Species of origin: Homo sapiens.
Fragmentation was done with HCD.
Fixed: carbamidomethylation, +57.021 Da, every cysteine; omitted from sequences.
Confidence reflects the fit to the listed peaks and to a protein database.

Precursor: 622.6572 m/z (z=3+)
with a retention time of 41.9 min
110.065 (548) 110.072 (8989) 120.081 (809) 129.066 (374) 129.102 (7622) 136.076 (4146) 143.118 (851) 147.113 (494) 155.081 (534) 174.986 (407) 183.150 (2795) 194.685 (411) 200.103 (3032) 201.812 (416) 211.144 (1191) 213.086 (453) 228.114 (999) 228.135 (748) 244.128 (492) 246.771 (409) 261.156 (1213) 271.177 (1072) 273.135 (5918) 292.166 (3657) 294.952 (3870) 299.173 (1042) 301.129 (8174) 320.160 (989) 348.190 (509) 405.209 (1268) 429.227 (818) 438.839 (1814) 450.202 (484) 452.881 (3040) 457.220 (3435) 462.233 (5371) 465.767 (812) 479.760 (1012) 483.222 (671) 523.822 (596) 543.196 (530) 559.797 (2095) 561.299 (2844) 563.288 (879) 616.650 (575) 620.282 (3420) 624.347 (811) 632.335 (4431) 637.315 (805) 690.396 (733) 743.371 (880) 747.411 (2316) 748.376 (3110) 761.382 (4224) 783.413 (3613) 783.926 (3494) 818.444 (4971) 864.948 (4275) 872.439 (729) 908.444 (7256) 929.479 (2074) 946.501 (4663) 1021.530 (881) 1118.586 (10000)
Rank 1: HYGVYKPLFEAVGGSGGK (prob. 99%)
Mods: none | Intensity explained: 71% | Bonds covered: 15 of 17 | Protein match: V-type proton ATPase subunit d 2 (ATP6V0D2, Q8N8Y2) | Organism: Homo sapiens | Measured neutral mass: 1864.950 Da
What each peak is: y1+ = 147.113 | y3+ = 261.156 | y4+ = 348.190 | y5+ = 405.209 | y6+ = 462.233 | y7+ = 561.299 | y8+ = 632.335 | y9+ = 761.382 | y10+ = 908.444 | y11+ = 1021.530 | y12+ = 1118.586 | y12++ = 559.797 | y16++ = 783.413 | y17++ = 864.948 | b2+ = 301.129 | b4+ = 457.220 | b5+ = 620.282 | b6+ = 748.376 | b8++ = 479.760 | y1-H2O+ = 129.102 | y3-NH3+ = 244.128 | y9-H2O+ = 743.371 | a2+ = 273.135 | a4+ = 429.227 | parent-H2O+++ = 616.650 | int PL-CO = 183.150 | int PL = 211.144 | int AVG = 228.135 | int YK = 292.166 | int YGV = 320.160 | int YGVY = 483.222 | immonium H = 110.072 | immonium F = 120.081 | immonium Y = 136.076